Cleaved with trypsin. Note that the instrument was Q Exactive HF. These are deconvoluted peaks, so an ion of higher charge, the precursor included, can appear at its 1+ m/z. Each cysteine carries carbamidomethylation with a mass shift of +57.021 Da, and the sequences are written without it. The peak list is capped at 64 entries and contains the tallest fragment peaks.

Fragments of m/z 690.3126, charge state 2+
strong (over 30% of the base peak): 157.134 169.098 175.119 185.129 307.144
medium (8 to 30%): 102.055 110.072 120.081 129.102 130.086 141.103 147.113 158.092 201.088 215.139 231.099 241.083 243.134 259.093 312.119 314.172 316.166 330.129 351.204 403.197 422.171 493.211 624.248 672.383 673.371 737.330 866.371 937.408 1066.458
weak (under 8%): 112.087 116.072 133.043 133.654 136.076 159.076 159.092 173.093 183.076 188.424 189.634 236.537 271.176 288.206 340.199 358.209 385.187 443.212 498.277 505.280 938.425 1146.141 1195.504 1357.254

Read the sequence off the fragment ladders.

In neutral form, the 2+ precursor at m/z 690.3126 has a mass of 1378.611 Da.

For the y series, read from the C-terminus and start from water plus a proton (19.018):
y1 147.113: +128.095 = K
y2 307.144: +160.031 = C(+57.02)
y3 422.171: +115.027 = D
y4 493.211: +71.040 = A
y5 624.248: +131.037 = M
y6 737.330: +113.082 = L/I
y7 866.371: +129.041 = E
y8 937.408: +71.037 = A
y9 1066.458: +129.050 = E
y10 1195.504: +129.046 = E
End of the y ladder to MH+: 184.11 = perhaps A + L/I (order unknown)

b ladder, read from the N-terminal end, beginning with a proton (1.007):
b2 185.129: +184.122 = perhaps A + L/I (order unknown)
b3 314.172: +129.043 = E
b4 443.212: +129.040 = E

These steps get as far as <184.122>EEAELMADCK, leaving the gaps open. L = Leu or Ile.

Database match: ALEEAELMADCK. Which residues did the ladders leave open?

AL accounts for the 184.122 gap (calc. 184.121).
The whole peptide comes to 1378.611 Da, against 1378.611 measured.

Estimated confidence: secure
Annotated peaks:
* 157.13 = a2
* 185.13 = b2
* 307.14 = y2
* 624.25 = y5
* 129.10 = y1-H2O
* 102.06 = Imm-E
* 422.17 = y3
* 201.09 = int EA
* 314.17 = b3
* 243.13 = int LE
* 147.11 = y1
* 493.21 = y4
* 259.09 = int EE
* 241.08 = int EE-H2O
* 312.12 = int EEA-H2O
* 866.37 = y7
* 330.13 = int EEA
* 737.33 = y6
* 1066.46 = y9
* 937.41 = y8
* 130.09 = y1-NH3
* 215.14 = int LE-CO
* 231.10 = int EE-CO
* 1195.50 = y10
* 443.21 = b4
* 183.08 = int EA-H2O
* 173.09 = int EA-CO
* 133.04 = Imm-C(cam)